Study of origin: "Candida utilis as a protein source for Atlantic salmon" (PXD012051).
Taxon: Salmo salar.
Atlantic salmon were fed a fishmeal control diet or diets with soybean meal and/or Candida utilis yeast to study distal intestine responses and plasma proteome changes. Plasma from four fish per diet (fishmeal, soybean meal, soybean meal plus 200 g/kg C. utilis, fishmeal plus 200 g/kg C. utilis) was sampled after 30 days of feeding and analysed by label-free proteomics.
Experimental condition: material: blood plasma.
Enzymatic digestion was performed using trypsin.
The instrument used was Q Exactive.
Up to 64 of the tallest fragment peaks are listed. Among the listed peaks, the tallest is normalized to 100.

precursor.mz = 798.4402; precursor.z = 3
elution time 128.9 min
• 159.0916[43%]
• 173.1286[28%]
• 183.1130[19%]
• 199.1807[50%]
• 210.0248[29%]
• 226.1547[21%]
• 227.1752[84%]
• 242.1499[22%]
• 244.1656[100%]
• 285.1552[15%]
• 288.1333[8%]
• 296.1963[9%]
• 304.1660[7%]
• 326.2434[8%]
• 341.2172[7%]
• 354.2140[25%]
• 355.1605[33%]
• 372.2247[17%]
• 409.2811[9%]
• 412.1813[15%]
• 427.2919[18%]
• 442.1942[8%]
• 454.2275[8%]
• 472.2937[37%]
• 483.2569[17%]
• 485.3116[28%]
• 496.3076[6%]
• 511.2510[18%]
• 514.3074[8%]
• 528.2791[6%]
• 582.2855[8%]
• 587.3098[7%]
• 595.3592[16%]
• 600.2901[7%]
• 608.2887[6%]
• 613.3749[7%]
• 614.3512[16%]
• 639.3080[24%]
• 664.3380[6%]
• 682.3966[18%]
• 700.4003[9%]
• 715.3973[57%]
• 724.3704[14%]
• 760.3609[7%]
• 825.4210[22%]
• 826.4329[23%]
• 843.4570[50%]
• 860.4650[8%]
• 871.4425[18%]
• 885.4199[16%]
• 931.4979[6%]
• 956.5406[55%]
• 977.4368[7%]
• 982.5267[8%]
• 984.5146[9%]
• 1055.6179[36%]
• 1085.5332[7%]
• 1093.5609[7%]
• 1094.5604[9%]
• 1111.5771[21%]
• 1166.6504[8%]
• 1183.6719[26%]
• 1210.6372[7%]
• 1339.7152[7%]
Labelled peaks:
m/z 244.1656: y2
m/z 372.2247: y3
m/z 485.3116: y4
m/z 614.3512: y5
m/z 715.3973: y6
m/z 843.4570: y7
m/z 956.5406: y8
m/z 1055.6179: y9
m/z 1183.6719: y10
m/z 227.1752: b2
m/z 326.2434: b3
m/z 427.2919: b4
m/z 613.3749: b5
m/z 700.4003: b6
m/z 1111.5771: b10
m/z 1210.6372: b11
m/z 226.1547: y2-H2O
m/z 354.2140: y3-H2O
m/z 826.4329: y7-NH3
m/z 1166.6504: y10-NH3
m/z 409.2811: b4-H2O
m/z 595.3592: b5-H2O
m/z 682.3966: b6-H2O
m/z 1093.5609: b10-H2O
m/z 1094.5604: b10-NH3
m/z 199.1807: a2
m/z 242.1499: internal-LQ
m/z 285.1552: internal-QGV
m/z 288.1333: internal-TW
m/z 341.2172: internal-QVL
m/z 355.1605: internal-PEQ
m/z 412.1813: internal-PEQG
m/z 442.1942: internal-SPEQ
m/z 511.2510: internal-PEQGV
m/z 639.3080: internal-PEQGVQ
m/z 159.0916: imm(W)
Peptide: LLVTWSPEQGVQVLQTELQPK 99%
Modifications: none
Chemical formula: C109H177N27O33
Monoisotopic mass: 2392.3002 Da
Mass error: -0.6 ppm
Matched intensity: 73%
Cleavages seen: 15 of 20
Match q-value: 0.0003
Protein: Latexin (LXN, B5X2I6)
Measured neutral mass: 2392.299 Da
Order not shown by the fragments: P7-G10, P20-K21